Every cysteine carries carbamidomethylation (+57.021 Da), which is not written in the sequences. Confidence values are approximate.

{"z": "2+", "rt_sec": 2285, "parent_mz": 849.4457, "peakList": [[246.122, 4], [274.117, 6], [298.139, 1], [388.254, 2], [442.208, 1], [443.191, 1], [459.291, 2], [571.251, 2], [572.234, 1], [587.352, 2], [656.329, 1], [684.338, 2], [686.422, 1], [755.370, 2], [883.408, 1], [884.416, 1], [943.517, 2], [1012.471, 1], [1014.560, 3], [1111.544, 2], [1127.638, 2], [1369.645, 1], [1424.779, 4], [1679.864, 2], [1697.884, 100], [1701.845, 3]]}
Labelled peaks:
* 274.117 = b2-H2O
* 388.254 = y4
* 442.208 = b4-H2O
* 443.191 = b4-NH3
* 459.291 = y5
* 571.251 = b5
* 587.352 = y6
* 684.338 = b6
* 686.422 = y7
* 755.370 = b7
* 884.416 = b8
* 943.517 = y9
* 1012.471 = b9
* 1014.560 = y10
* 1111.544 = b10
* 1127.638 = y11
* 1697.884 = parent
Matches: {"QYPAE(-h2o)LAEQVQAGLAK": "fair"}
Measured neutral mass: 1696.877 Da

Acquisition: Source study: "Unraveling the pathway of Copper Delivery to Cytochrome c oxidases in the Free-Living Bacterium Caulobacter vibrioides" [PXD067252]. In terms of species, the sample is from Caulobacter vibrioides NA1000. Sample conditions: strain: NA1000; material: whole cells. The protease used was trypsin. Spectra were acquired on timsTOF Pro.